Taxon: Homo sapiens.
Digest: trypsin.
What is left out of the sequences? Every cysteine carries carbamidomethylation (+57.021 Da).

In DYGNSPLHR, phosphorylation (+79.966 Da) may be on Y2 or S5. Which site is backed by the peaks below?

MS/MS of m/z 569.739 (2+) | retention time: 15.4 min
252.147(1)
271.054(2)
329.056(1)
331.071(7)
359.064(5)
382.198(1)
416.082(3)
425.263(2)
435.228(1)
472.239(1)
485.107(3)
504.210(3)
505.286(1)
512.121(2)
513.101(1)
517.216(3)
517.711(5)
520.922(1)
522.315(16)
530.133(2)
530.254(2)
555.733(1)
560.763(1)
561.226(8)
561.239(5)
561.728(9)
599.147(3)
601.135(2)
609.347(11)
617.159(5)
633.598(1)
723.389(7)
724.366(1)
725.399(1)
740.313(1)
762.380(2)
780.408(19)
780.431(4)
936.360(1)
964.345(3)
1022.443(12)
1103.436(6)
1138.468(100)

DY[+79.9663]GNSPLHR, modified at Y2. Placement on Y2 fits y5 at 609.347, y6 at 723.389 and y7 at 780.408; placement on S5 does not.

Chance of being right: 0.99
Interpreted peaks:
y3 +LHR: 425.26
y4 +P: 522.32
y5 +S: 609.35
y6 +N: 723.39
y7 +G: 780.41
b2 +DY[+79.9663]: 359.06
b3 +G: 416.08
b4 +N: 530.13
b5 +S: 617.16
b8 +PLH: 964.35
y4-NH3: 505.29
y7-NH3^2: 382.20
b4-H2O: 512.12
b4-NH3: 513.10
b5-H2O: 599.15
a2: 331.07
a8: 936.36
precursor-NH3^2: 561.23
precursor: 1138.47
precursor-NH3^2 M+1: 561.73